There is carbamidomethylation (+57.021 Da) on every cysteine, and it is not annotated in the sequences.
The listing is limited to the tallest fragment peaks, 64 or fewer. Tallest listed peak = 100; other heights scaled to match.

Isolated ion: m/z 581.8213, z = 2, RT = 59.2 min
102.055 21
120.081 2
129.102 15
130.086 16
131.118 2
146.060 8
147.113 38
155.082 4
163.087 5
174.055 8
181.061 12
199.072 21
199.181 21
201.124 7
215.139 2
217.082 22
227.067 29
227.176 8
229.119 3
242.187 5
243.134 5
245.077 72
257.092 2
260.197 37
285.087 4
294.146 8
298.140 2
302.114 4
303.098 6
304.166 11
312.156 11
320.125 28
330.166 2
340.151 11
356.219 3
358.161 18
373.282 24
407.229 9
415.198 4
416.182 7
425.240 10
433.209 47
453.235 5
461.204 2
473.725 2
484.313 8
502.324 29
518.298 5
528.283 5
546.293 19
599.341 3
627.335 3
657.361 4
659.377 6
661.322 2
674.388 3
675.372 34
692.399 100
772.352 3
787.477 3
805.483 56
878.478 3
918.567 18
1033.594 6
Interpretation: EDLIW[Trp->Kynurenin]EILK
ID confidence: 90%
Elemental formula: C54H87N11O17; Monoisotopic mass: 1161.6281 Da; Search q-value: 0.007; Protein: Serotransferrin (Tf, Q921I1); Organism: Mus musculus; Stretches of unproven order: none
Annotated peaks: 147.113 is y1+, 260.197 is y2+, 373.282 is y3+, 502.324 is y4+, 692.399 is y5+, 805.483 is y6+, 918.567 is y7+, 1033.594 is y8+, 245.077 is b2+, 358.161 is b3+, 661.322 is b5+, 129.102 is y1-H2O+, 130.086 is y1-NH3+, 242.187 is y2-H2O+, 484.313 is y4-H2O+, 674.388 is y5-H2O+, 675.372 is y5-NH3+, 787.477 is y6-H2O+, 227.067 is b2-H2O+, 340.151 is b3-H2O+, 453.235 is b4-H2O+, 772.352 is b6-H2O+, 102.055 is a1+, 217.082 is a2+, 330.166 is a3+, 199.181 is int. LI-CO, 201.124 is int. DL-CO, 215.139 is int. EI-CO, 227.176 is int. LI, 229.119 is int. DL, 243.134 is int. EI, 302.114 is int. W[Trp->Kynurenin]E-H2O, 304.166 is int. IW[Trp->Kynurenin], 320.125 is int. W[Trp->Kynurenin]E, 356.219 is int. EIL, 415.198 is int. IW[Trp->Kynurenin]E-H2O, 433.209 is int. IW[Trp->Kynurenin]E, 546.293 is int. LIW[Trp->Kynurenin]E

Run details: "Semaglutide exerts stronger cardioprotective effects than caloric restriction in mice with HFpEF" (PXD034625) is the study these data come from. The biological source of the sample is Mus musculus. Recorded for this sample: material: blood plasma. Digest: trypsin. Fragmentation used: HCD.